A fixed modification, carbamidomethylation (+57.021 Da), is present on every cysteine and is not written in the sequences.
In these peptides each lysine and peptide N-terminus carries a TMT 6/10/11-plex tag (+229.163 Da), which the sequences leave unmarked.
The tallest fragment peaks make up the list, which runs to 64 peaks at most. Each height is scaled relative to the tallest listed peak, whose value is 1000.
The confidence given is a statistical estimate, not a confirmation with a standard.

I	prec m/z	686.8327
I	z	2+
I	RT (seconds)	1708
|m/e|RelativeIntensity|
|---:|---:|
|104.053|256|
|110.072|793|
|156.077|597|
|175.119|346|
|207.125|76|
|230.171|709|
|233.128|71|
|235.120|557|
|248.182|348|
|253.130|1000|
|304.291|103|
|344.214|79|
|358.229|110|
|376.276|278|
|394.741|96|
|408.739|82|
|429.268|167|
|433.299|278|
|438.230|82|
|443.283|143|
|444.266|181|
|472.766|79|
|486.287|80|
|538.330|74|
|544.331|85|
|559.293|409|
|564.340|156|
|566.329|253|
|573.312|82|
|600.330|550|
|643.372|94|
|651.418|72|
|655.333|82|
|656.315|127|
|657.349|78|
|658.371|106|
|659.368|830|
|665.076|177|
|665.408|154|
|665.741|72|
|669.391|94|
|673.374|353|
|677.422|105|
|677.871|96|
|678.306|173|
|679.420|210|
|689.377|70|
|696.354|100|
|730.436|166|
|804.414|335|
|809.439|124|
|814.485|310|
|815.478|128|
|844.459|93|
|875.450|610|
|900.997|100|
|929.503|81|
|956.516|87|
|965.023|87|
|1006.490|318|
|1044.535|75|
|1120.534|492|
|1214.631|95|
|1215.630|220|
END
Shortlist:
#1 NVTEMAMNPH (prob. 99%)
Modified residues: only the fixed ones
Elemental formula: C54[13C]4H94N15[15N]O18S2
Theoretical neutral mass: 1371.6478 Da
Precursor mass error: +2.2 ppm
Matched intensity: 44%
Backbone bonds with an ion: 9 of 9
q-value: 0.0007
Precursor neutral mass: 1371.651 Da
Order taken from the database: none
Explained peaks: imm(M) at 104.05; imm(H) at 110.07; y1 at 156.08; whole tag at 230.17; y2-H2O at 235.12; y2 at 253.13; b1 at 344.21; b2 at 443.28; b3 at 544.33; b4 at 673.37; b5 at 804.41; b6 at 875.45; b7 at 1006.49; b8 at 1120.53

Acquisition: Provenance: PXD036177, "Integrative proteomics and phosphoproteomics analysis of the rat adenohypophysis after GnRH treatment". This one is from Rattus norvegicus. Experimental condition: material: adenohypophysis; multiplexed conditions: negative control and GnRH (gonadorelin) treated. The peptides result from digestion with trypsin. The mass spectrometer used was Q Exactive HF, with HCD as the fragmentation method.